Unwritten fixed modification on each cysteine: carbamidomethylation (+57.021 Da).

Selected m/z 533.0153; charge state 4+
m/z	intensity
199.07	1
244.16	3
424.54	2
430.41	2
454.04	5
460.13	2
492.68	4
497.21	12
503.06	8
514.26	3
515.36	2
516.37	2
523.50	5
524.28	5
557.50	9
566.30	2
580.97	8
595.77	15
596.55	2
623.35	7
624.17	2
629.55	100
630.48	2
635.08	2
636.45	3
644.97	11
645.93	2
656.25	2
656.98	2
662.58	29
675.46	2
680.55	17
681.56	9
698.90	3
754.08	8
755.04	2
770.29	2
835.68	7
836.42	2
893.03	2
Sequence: SGVTDYFAQDDIHALHLAR - 0.99
Molecular formula: C94H141N27O30 | Mass error: -0.8 ppm | Matched intensity: 82% | Neutral mass: 2128.032 Da | Residues whose order the peaks leave open: S1-V3, D11-R19
Peak annotations: b3 at 244.16, y11 3+ at 430.41, y12 3+ at 454.04, y13-H2O 3+ at 497.21, y13 3+ at 503.06, y9 2+ at 523.50, y14 3+ at 557.50, y10 2+ at 580.97, y15 3+ at 595.77, b6 at 623.35, b6 13C at 624.17, y16 3+ at 629.55, y11 2+ at 644.97, y17 3+ or y6-H2O at 662.58, y6 or y12 2+ at 680.55, y13 2+ at 754.08, y14 2+ at 835.68, y15 2+ at 893.03

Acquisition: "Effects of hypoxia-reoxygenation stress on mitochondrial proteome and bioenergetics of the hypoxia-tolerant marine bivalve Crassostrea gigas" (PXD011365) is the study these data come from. Sample from Magallana gigas. Sample conditions: material: gill mitochondria; extract: phosphoprotein-enriched mitochondrial proteins. Digestion was done with trypsin. Which fragmentation method? CID. Fragments were measured at unit resolution, so match them within 0.5 m/z.